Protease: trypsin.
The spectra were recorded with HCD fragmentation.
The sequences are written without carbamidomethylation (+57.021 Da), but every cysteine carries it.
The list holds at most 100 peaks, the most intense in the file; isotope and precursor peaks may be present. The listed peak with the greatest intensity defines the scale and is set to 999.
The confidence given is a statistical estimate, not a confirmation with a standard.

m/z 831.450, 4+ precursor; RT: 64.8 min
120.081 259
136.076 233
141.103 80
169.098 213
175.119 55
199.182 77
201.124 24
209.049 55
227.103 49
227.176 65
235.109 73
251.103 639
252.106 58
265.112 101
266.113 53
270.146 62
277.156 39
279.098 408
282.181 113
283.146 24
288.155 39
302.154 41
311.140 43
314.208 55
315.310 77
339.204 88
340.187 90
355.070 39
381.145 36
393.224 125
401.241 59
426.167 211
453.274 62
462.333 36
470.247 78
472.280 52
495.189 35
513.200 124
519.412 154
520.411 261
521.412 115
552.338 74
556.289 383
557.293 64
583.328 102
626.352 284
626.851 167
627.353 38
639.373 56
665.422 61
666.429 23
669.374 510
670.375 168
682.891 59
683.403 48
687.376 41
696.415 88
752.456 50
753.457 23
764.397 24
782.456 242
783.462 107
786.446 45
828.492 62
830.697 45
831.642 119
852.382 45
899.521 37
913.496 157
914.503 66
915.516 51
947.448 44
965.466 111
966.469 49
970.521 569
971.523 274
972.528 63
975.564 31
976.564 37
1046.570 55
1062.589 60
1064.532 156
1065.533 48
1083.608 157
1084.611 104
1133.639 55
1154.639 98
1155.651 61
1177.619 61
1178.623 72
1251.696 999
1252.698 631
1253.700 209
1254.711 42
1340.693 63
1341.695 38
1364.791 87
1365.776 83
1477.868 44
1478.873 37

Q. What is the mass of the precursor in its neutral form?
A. A neutral mass of 3321.771 Da follows from (m/z − 1.00728) × 4.

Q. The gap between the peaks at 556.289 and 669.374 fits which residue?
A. Spacing 113.085 -> leucine or isoleucine (L/I), residue mass 113.084.

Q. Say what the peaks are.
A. 175.119 (y1 +R), 393.224 (y3 +FA), 556.289 (y4 +Y), 669.374 (y5 +I), 782.456 (y6 +I), 913.496 (y7 +M), 970.521 (y8 +G), 1083.608 (y9 +I), 1154.639 (y10 +A), 1251.696 (y11 +P), 626.352 (y11++), 1364.791 (y12 +I), 682.891 (y12++), 1477.868 (y13 +I), 279.098 (b2 +DY), 426.167 (b3 +F), 513.200 (b4 +S), 852.382 (b7 +PEL), 965.466 (b8 +L), 1064.532 (b9 +V), 1177.619 (b10 +L), 1340.693 (b11 +Y), 495.189 (b4-H2O), 947.448 (b8-H2O), 251.103 (a2), 141.103 (int(PA-CO)), 169.098 (int(PA)), 199.182 (int(LL-CO)), 201.124 (int(SL)), 227.103 (int(PE)), 227.176 (int(LL)), 235.109 (int(FS)), 270.146 (int(SSL-H2O)), 277.156 (int(LY)), 282.181 (int(IPA)), 283.146 (int(YF-CO)), 288.155 (int(SSL)), 302.154 (int(IGM)), 311.140 (int(YF)), 314.208 (int(SLI)), 339.204 (int(PAIG)), 340.187 (int(PEL)), 401.241 (int(SSLI)), 453.274 (int(PELL)), 470.247 (int(PAIGM)), 552.338 (int(PELLV)), 583.328 (int(PAIGMI)), 665.422 (int(PELLVL)), 120.081 (immonium F), 136.076 (immonium Y), 252.106 (a2 M+1), 557.293 (y4 M+1), 626.851 (y11++ M+1), 627.353 (y11++ M+2), 666.429 (int(PELLVL) M+1), 670.375 (y5 M+1), 783.462 (y6 M+1), 914.503 (y7 M+1), 966.469 (b8 M+1), 971.523 (y8 M+1), 972.528 (y8 M+2), 1065.533 (b9 M+1), 1084.611 (y9 M+1), 1155.651 (y10 M+1), 1178.623 (b10 M+1), 1252.698 (y11 M+1), 1253.700 (y11 M+2), 1254.711 (y11 M+3), 1341.695 (b11 M+1), 1478.873 (y13 M+1)

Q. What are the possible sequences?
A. DYFSPELLVLYFASSLIIPAIGMIIYFAR
Posterior probability: 0.90
Lower-ranked matches: none in contention